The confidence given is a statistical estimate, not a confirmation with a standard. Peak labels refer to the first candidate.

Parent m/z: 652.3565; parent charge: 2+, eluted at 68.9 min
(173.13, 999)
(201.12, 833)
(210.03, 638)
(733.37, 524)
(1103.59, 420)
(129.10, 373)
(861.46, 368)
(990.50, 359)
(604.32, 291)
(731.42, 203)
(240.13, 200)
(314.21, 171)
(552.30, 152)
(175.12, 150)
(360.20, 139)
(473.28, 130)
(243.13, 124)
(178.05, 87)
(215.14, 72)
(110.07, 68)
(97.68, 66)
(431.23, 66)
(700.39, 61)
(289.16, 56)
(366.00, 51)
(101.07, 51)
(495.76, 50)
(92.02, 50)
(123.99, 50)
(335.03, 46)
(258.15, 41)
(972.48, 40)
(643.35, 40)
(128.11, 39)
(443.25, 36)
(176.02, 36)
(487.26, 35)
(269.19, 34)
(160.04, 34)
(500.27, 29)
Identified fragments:
a2	173.13
y1	175.12
b2	201.12
internal LE-CO	215.14
internal EK-H2O	240.13
internal LE	243.13
internal EK	258.15
y2	289.16
b3	314.21
y3	360.20
y7++	431.23
b4	443.25
y4	473.28
y8++	495.76
internal LEKE	500.27
y9++	552.30
y5	604.32
precursor-H2O++	643.35
b6	700.39
y6	733.37
y7	861.46
y8-H2O	972.48
y8	990.50
y9	1103.59
Peptide call: TVLEKEMLANR (confidence 0.99)
Formula: C55H98N16O18S
Error: +1.4 ppm
Matched intensity: 74%
Protein match: Uncharacterized protein (LtaPh_3431100, A0A640KRZ0)
Position in protein: 999-1009
Organism: Leishmania tarentolae
Observed mass: 1302.698 Da
Residues whose order the peaks leave open: T1-V2

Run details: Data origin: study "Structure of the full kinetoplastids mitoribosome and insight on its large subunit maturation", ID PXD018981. Organisms in this study: Leishmania tarentolae and Trypanosoma cruzi cruzi. Digestion: trypsin. Measured on Q Exactive (HCD).